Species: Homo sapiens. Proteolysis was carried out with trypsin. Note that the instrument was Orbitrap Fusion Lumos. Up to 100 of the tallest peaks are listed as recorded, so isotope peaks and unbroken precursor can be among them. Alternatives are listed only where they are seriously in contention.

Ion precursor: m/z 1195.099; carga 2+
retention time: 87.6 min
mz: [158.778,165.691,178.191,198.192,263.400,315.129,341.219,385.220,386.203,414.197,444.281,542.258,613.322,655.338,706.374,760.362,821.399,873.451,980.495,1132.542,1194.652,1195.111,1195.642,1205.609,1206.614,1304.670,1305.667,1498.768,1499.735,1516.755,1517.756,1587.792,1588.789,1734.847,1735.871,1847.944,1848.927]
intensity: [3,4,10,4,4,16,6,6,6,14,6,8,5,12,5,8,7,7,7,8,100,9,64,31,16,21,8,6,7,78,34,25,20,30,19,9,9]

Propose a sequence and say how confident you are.
GGAEVQIFAPDVPQMHVIDHTK [99%]

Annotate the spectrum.
* 315.129 = b(4)
* 341.219 = int(VQI)
* 385.220 = y(3)
* 386.203 = a(5)
* 414.197 = b(5)
* 542.258 = b(6)
* 613.322 = y(5)
* 655.338 = b(7)
* 706.374 = int(PQMHVI)
* 873.451 = b(9)
* 980.495 = y(8)
* 1205.609 = y(10)
* 1206.614 = y(10) isotope
* 1304.670 = y(11)
* 1305.667 = y(11) isotope
* 1499.735 = y(13)-NH3
* 1516.755 = y(13)
* 1517.756 = y(13) isotope
* 1587.792 = y(14)
* 1588.789 = y(14) isotope
* 1734.847 = y(15)
* 1847.944 = y(16)

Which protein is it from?
Glutamine amidotransferase-like class 1 domain-containing protein 3, mitochondrial (GATD3, P0DPI2), residues 73 to 94.

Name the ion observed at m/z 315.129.
The signal at m/z 315.129 is annotated b(4): the first 4 residues (GGAE), charge 1+.

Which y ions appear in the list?
y3, y5, y8, y10, y11, y13, y14, y15 and y16.